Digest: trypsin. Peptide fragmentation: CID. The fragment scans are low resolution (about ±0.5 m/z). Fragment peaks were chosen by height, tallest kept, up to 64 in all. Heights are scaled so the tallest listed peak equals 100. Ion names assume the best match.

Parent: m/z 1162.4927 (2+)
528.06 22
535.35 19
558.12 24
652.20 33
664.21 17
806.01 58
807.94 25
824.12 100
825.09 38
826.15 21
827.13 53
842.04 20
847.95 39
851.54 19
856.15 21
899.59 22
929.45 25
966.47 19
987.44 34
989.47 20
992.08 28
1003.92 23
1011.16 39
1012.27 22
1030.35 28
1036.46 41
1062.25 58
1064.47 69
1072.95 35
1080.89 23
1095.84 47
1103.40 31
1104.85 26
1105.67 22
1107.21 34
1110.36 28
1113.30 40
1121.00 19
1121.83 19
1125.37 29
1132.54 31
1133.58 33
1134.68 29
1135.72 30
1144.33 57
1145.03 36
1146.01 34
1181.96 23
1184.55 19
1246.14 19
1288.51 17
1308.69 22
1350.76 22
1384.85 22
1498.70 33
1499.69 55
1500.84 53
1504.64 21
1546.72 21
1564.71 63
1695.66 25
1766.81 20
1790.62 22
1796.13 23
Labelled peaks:
- y5, 535.35
- y6, 664.21
- y10, 1036.46
- y11, 1107.21
- y13, 1350.76
- y15, 1564.71
- y16, 1695.66
- y17, 1766.81
- b6, 558.12
- b11, 1103.40
- b13, 1288.51
- y15-H2O, 1546.72
Proposed peptide: AEANGDAMDVENAATEAETGTEK, probability 0.85
Theoretical neutral mass: 2322.9758 Da; Matched intensity: 17%; Measured neutral mass: 2322.971 Da; Order not shown by the fragments: A1-D6, D9-V10, A14-A17, T19-K23